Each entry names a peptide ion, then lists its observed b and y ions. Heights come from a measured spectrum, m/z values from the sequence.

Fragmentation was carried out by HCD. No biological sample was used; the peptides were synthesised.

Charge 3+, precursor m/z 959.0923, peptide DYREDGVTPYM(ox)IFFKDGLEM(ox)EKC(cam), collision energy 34
BEGIN PEAKS
936.406=1000 b8
307.143=460 y2
179.048=400 y1
835.358=380 b7
679.268=350 b5
517.233=240 b9++
1196.522=200 b10
672.282=170 b11++
882.370=160 y7
997.396=150 y8
598.765=140 b10++
583.221=130 y4
736.290=130 b6
436.186=120 y3
468.707=120 b8++
564.241=120 b4
418.183=100 b7++
1125.491=100 y9
1272.560=90 y10
1343.557=90 b11
636.784=80 y10++
712.264=80 y5
435.199=60 b3
563.249=60 y9++
710.318=60 y11++
970.436=40 y15++
1419.628=40 y11
728.824=30 b12++
802.359=30 b13++
1025.964=30 b17++
279.098=20 b2
766.860=20 y12++
1082.506=20 b18++
1147.028=20 b19++
1456.641=20 b12
END PEAKS

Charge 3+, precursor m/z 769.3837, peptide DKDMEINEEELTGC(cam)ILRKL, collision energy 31
BEGIN PEAKS
859.518=1000 y7
960.566=870 y8
1032.011=780 y17++
359.156=460 b3
844.456=410 y14++
974.498=390 y16++
529.382=370 y4
244.129=340 b2
480.787=340 y8++
732.323=330 b6
908.977=330 y15++
787.914=310 y13++
619.239=260 b5
802.497=260 y6
1073.650=260 y9
1233.494=250 b10
430.263=240 y7++
416.298=230 y3
642.466=220 y5
537.329=200 y9++
490.197=160 b4
260.197=150 y2
1202.693=150 y10
601.850=140 y10++
1104.451=140 b9
730.893=110 y12++
617.251=100 b10++
846.366=100 b7
132.102=90 y1
488.208=90 b8++
552.729=90 b9++
666.371=80 y11++
401.752=70 y6++
724.316=60 b12++
1331.735=60 y11
END PEAKS

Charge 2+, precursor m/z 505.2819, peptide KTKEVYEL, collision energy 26
BEGIN PEAKS
439.735=1000 b7++
878.462=750 b7
749.419=720 b6
132.102=530 y1
881.461=520 y7
586.356=340 b5
261.145=200 y2
780.414=160 y6
424.208=140 y3
375.213=110 b6++
487.287=100 b4
230.150=70 b2
358.245=50 b3
END PEAKS

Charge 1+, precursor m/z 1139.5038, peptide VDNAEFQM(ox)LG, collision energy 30
BEGIN PEAKS
336.159=1000 y3
400.183=610 b4
529.225=570 b5
804.352=540 b7
676.294=530 b6
464.217=490 y4
951.388=430 b8
329.146=400 b3
189.123=380 y2
611.286=330 y5
215.103=230 b2
END PEAKS

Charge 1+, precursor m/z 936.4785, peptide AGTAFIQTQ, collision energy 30
BEGIN PEAKS
448.219=1000 b5
248.124=670 y2
301.151=650 b4
561.303=600 b6
230.114=580 b3
147.076=460 y1
689.362=280 b7
376.183=250 y3
END PEAKS

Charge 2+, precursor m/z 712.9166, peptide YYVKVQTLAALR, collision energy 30
BEGIN PEAKS
871.536=1000 y8
772.468=823 y7
327.134=758 b2
999.631=548 y9
500.319=500 y9++
549.853=452 y10++
1098.699=258 y10
644.409=226 y6
653.366=194 b5
426.202=177 b3
175.119=145 y1
631.385=145 y11++
430.277=97 y4
543.361=81 y5
554.297=81 b4
288.203=48 y2
359.240=48 y3
781.424=48 b6
436.272=16 y8++
END PEAKS

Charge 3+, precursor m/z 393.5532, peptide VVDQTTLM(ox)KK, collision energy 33
BEGIN PEAKS
737.423=1000 y6
636.375=699 y5
422.243=667 y3
147.113=602 y1
275.208=581 y2
535.327=581 y4
490.758=387 y8++
199.144=312 b2
980.508=204 y8
540.292=151 y9++
865.481=108 y7
369.215=97 y6++
433.244=86 y7++
318.691=65 y5++
314.171=32 b3
END PEAKS

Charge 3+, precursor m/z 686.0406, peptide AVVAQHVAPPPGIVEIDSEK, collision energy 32
BEGIN PEAKS
776.441=1000 b8
592.314=650 y11++
1086.568=650 y10
606.336=430 b6
640.840=420 y12++
819.409=320 y7
705.404=280 b7
720.341=280 y6
171.113=240 b2
989.515=210 y9
437.251=200 b9++
591.298=180 y5
1183.620=180 y11
363.187=150 y3
543.787=150 y10++
388.724=130 b8++
1280.673=130 y12
485.777=120 b10++
478.214=100 y4
147.113=90 y1
873.494=90 b9
1124.621=90 b12
270.181=80 b3
353.206=60 b7++
932.494=60 y8
970.547=60 b10
1351.710=50 y13
303.672=30 b6++
341.218=30 b4
469.277=30 b5
794.422=30 y15++
943.505=30 y18++
534.303=20 b11++
562.814=20 b12++
733.412=20 b15++
1237.705=20 b13
1450.779=20 y14
276.155=10 y2
410.208=10 y7++
619.356=10 b13++
END PEAKS

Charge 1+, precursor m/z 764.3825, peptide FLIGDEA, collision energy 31
BEGIN PEAKS
261.160=1000 b2
504.230=190 y5
334.124=90 y3
219.098=80 y2
391.146=80 y4
546.292=60 b5
END PEAKS

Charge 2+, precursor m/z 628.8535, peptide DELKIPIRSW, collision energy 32
BEGIN PEAKS
658.367=1000 y5
771.451=400 y6
245.077=260 b2
899.546=190 y7
599.340=160 b5
358.161=90 b3
486.256=40 b4
1012.630=40 y8
450.277=30 y7++
506.819=30 y8++
571.340=30 y9++
448.230=20 y3
561.314=20 y4
END PEAKS

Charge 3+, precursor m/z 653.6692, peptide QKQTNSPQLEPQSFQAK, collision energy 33
BEGIN PEAKS
805.420=1000 y7
403.214=330 y7++
580.309=210 y5
934.463=150 y8
1047.547=130 y9
708.367=70 y6
218.150=60 y2
456.730=60 b8++
912.453=60 b8
346.208=50 y3
392.701=50 b7++
493.277=50 y4
687.342=50 b6
636.833=40 y11++
147.113=30 y1
385.219=30 b3
784.395=30 b7
257.161=20 b2
513.272=20 b9++
600.310=20 b5
690.349=20 b12++
1154.580=20 b10
1175.605=20 y10
END PEAKS